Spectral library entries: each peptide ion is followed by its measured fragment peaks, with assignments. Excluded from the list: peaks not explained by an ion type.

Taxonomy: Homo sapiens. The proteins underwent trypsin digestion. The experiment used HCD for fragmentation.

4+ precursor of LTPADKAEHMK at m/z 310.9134
342.838=1.00 <y9(3+)>, 465.228=0.67 <y8(2+)>, 129.102=0.44 <y1-H2O>, 615.290=0.38 <y5>,
513.755=0.34 <y9(2+)>, 187.144=0.33 <a2>, 429.710=0.23 <y7(2+)>, 372.196=0.20 <y6(2+)>,
141.102=0.18 <PA-CO internal>, 147.113=0.18 <y1>, 278.153=0.18 <y2>, 130.086=0.17 <y1-NH3>,
415.211=0.16 <y3>, 544.254=0.14 <y4>, 456.223=0.14 <y8-H2O(2+)>, 215.139=0.12 <b2>,
169.097=0.11 <PA internal>, 338.145=0.11 <AEH internal>, 743.386=0.11 <y6>, 284.123=0.10 <PAD internal>,
858.411=0.10 <y7>, 269.106=0.10 <HM internal>, 363.683=0.08 <y6-NH3(2+)>, 110.071=0.08 <imm H>
Probability correct: 0.99

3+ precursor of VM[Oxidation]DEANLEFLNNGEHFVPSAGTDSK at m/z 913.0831
166.086=1.00 <y3-H2O(2+)>, 762.364=0.95 <y8>, 247.111=0.42 <b2>, 1246.573=0.36 <y23(2+) M+1>,
234.145=0.33 <y2>, 910.935=0.31 <y17(2+) M+1>, 362.138=0.29 <b3>, 974.962=0.27 <y18(2+)>,
1088.518=0.25 <y20(2+)>, 910.435=0.23 <y17(2+)>, 1246.081=0.21 <y23(2+)>, 129.103=0.20 <y1-H2O>,
1031.499=0.20 <y19(2+)>, 147.113=0.19 <y1>, 491.182=0.18 <b4>, 780.360=0.17 <y15(2+)>,
263.070=0.16 <M[Oxidation]D internal>, 1124.041=0.16 <y21(2+)>, 120.081=0.15 <imm F>, 861.431=0.15 <y9>,
392.111=0.14 <M[Oxidation]DE internal>, 1008.500=0.14 <y10>, 836.900=0.14 <y16(2+)>, 110.072=0.14 <imm H>,
1145.564=0.12 <y11>, 507.242=0.11 <y5>, 1188.557=0.11 <y22(2+)>, 744.350=0.11 <y8-H2O>,
183.112=0.09 <b2-CH4SO>, 562.219=0.09 <b5>
Probability correct: 0.99